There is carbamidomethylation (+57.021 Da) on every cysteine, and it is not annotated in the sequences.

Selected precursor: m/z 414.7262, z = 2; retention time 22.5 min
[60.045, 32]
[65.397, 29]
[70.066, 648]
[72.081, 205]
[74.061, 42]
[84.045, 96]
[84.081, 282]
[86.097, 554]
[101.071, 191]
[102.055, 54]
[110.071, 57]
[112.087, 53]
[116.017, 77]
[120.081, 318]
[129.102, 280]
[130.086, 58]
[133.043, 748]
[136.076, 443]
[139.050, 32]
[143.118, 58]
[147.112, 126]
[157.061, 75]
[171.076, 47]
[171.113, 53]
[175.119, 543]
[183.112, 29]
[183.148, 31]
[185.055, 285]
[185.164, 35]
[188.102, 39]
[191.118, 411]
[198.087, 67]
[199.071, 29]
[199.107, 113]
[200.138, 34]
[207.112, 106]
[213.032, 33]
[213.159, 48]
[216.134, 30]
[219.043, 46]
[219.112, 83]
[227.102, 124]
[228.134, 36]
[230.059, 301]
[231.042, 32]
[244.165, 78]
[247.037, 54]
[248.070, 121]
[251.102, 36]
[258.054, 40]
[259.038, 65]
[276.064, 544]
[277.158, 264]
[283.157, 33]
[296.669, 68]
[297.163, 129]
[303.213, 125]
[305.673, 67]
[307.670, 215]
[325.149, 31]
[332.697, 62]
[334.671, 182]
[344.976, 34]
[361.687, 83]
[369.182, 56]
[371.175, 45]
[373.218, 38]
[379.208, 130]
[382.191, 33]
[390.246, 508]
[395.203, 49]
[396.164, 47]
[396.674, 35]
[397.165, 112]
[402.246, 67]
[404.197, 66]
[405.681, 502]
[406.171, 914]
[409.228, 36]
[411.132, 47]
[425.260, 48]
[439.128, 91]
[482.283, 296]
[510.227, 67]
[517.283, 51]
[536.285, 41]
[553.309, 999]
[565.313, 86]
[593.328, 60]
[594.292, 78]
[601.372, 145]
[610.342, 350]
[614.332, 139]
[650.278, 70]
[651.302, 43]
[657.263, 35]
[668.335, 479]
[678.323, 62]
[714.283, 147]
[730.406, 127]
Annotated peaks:
* 175.119 = y1
* 425.260 = y3
* 482.283 = y4
* 610.342 = y5
* 305.673 = y5++
* 379.208 = y6++
* 219.112 = b2
* 297.163 = y5-NH3++
* 191.118 = a2
* 84.045 = imm Q-NH3
* 86.097 = imm L/I
* 101.071 = imm Q
* 110.071 = imm H
* 112.087 = imm R-NH3
* 120.081 = imm F
Suggested sequence: AFQGHLR (near certain)
Modifications: none | Elemental formula: C37H57N13O9 | Calculated mass: 827.4402 Da | Intensity explained: 22% | Bond coverage: 5 of 6 | From protein: Zinc finger protein 57 (ZNF57, Q68EA5) | Residues: 462-468 | Precursor neutral mass: 827.438 Da | Order not fixed by the main ion series: H5-L6

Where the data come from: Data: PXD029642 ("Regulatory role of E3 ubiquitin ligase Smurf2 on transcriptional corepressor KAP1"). Sample origin: Homo sapiens. Sample conditions: strain: HEK293T; material: cells; genotype: FLAG-KAP1 overexpression. Digested with trypsin. The measurements used Q Exactive as the mass spectrometer and HCD for fragmentation.